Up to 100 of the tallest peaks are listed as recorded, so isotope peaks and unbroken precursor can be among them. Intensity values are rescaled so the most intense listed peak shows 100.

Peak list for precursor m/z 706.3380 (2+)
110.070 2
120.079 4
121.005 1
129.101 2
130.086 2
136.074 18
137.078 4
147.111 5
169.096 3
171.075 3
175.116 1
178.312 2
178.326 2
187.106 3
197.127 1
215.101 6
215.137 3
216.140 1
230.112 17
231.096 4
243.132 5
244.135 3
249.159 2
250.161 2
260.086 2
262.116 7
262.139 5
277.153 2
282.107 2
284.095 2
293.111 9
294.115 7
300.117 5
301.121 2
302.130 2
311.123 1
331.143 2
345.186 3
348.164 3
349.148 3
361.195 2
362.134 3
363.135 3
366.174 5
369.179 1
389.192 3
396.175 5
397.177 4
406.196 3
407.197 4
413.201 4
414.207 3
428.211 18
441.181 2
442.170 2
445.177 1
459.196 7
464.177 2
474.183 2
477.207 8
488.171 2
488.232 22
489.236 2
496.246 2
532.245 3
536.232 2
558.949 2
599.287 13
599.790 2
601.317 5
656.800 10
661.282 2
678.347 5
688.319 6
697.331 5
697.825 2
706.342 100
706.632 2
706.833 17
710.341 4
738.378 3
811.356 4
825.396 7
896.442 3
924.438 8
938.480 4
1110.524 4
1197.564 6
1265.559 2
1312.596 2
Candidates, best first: {"VDSGDLSHLPEDK": "99%"}
PTMs: none
Mass error: -0.9 ppm
Cleavages seen: 10 of 12
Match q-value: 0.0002
Residues the ladder does not order: G4-D5, P10-E11
Peak identities: 110.070 (imm. H), 129.101 (y1-H2O), 130.086 (y1-NH3), 147.111 (y1), 187.106 (a2), 215.101 (b2), 260.086 (internal DSG), 262.139 (y2), 302.130 (b3), 413.201 (y7(2+)), 474.183 (b5), 488.232 (y4), 489.236 (y4+i), 599.287 (y11(2+)), 599.790 (y11(2+)+i), 601.317 (y5), 656.800 (y12(2+)), 697.331 (precursor-H2O(2+)), 738.378 (y6), 811.356 (b8), 825.396 (y7), 896.442 (a9), 924.438 (b9), 938.480 (y8), 1110.524 (y10), 1197.564 (y11), 1265.559 (b12), 1312.596 (y12)

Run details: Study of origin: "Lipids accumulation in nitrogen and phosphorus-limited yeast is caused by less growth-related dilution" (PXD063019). Species in the dataset: Yarrowia lipolytica and Rhodotorula toruloides. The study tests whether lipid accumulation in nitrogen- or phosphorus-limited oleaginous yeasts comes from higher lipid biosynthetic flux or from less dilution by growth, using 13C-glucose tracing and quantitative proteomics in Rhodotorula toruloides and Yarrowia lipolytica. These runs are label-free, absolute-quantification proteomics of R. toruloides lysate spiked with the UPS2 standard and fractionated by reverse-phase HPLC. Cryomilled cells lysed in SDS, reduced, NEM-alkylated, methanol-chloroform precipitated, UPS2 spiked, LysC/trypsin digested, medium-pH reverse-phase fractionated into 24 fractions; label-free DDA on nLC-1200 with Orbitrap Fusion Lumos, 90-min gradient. Sample details: strain: IFO0880; material: cells; method: label-free data-dependent acquisition, Orbitrap Fusion Lumos. Protease for the digest: trypsin. Fragmentation type: HCD.